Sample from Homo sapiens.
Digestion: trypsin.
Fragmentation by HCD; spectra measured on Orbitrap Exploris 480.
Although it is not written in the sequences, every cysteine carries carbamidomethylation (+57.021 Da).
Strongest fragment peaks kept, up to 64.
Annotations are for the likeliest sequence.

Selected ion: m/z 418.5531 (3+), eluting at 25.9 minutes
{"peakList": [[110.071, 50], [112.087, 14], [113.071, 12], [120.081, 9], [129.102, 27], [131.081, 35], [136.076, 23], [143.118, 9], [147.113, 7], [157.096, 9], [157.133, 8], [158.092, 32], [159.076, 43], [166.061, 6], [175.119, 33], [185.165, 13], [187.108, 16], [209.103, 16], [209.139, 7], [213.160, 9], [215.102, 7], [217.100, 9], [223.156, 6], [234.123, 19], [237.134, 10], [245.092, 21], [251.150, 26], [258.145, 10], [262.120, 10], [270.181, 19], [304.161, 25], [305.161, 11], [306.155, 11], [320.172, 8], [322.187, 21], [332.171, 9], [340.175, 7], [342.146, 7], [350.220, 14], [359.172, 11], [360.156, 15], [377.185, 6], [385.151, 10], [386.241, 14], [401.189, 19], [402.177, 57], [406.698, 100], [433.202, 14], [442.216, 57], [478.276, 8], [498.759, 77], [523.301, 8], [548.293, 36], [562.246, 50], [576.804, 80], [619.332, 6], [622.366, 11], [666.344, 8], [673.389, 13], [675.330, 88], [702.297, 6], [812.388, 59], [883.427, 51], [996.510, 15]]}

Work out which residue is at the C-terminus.
Arginine, symbol R.

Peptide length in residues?
A total of 11 residues.

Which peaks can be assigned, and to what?
110.071 Imm-H, 112.087 Imm-R-NH3, 129.102 int GV-CO, 131.081 a2, 157.096 int GV, 158.092 y1-NH3, 159.076 b2, 175.119 y1, 185.165 int VL-CO, 209.103 int AH, 213.160 int VL, 223.156 int HL-CO, 251.150 int HL, 258.145 b3, 270.181 int GVL, 304.161 y2, 322.187 int LAH, 406.698 y6++, 433.202 y3, 442.216 y7++, 498.759 y8++, 548.293 y9++, 562.246 y4, 576.804 y10++, 675.330 y5, 812.388 y6, 883.427 y7, 996.510 y8

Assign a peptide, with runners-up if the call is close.
TGVLAHLEEER
Estimated probability: 99%

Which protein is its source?
Myosin-11 (MYH11, P35749), residues 772 to 782.

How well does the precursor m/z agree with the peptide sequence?
We calculate m/z 418.5543, so the error is -2.9 ppm.